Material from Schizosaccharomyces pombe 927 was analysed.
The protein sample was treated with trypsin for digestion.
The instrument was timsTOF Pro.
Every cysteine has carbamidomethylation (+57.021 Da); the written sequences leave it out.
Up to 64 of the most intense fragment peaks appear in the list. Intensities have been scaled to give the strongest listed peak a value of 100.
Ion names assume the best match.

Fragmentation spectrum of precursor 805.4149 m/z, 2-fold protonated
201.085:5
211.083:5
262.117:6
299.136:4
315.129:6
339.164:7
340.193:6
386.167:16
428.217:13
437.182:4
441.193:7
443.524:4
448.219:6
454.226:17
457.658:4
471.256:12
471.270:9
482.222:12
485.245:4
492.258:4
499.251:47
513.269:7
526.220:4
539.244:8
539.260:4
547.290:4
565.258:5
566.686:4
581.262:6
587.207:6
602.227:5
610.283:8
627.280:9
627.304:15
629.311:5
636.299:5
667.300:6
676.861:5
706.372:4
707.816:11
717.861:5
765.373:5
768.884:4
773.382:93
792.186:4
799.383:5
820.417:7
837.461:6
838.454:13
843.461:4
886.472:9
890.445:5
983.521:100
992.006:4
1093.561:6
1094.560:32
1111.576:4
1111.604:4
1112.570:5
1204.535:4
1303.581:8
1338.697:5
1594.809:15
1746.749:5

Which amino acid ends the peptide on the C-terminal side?
Lysine, symbol K.

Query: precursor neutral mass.
In daltons, 1608.815, from (m/z − 1.00728) × 2.

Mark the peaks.
983.52 is y8+, 773.38 is y6+, 499.25 is b5+, 1094.56 is y9-NH3+, 386.17 is b4+, 627.30 is b6+, 428.22 is internal-AENL, 482.22 is b5-NH3+, 471.26 is a5+, 886.47 is y7+, 627.28 is internal-PLDDW, 610.28 is b6-NH3+, 820.42 is b8-NH3+, 315.13 is internal-AEN, 1093.56 is y9-H2O+, 448.22 is y3+, 1112.57 is y9+ iso1, 201.09 is internal-AE, 1338.70 is y11+, 492.26 is y8++, 547.29 is y9-H2O++, 1111.58 is y9+

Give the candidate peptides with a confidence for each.
AAENLQPLPLDDWK
ID confidence: almost certain

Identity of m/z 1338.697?
You are looking at y11+ at m/z 1338.697, which corresponds to the last 11 residues (NLQPLPLDDWK), charge 1+.

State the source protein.
Eukaryotic translation initiation factor 3 subunit H (eif3h, Q9UT48), residues 297 to 310.